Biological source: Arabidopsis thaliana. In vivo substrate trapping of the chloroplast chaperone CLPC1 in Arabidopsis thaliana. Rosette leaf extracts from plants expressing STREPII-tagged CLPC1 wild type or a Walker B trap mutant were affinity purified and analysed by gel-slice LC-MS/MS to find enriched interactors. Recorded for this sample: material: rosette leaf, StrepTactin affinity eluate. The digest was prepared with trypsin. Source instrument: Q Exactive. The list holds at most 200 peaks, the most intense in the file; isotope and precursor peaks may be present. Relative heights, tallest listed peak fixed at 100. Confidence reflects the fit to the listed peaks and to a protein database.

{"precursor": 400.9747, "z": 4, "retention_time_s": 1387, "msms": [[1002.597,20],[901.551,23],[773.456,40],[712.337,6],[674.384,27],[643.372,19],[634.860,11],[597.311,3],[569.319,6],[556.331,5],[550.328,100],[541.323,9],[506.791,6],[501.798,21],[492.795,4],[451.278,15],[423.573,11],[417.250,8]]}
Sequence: VDTWPTKVEKLER [99%]
Mods: none
Formula: C72H117N19O22
Precursor mass error: +4.8 ppm
Bond coverage: 7 of 12
Explained peaks: 417.25 y3, 451.28 y7^2+, 492.80 y8-18^2+, 501.80 y8^2+, 541.32 y9-18^2+, 550.33 y9^2+, 634.86 y10-17^2+, 643.37 y10^2+, 674.38 y5, 773.46 y6, 901.55 y7, 1002.60 y8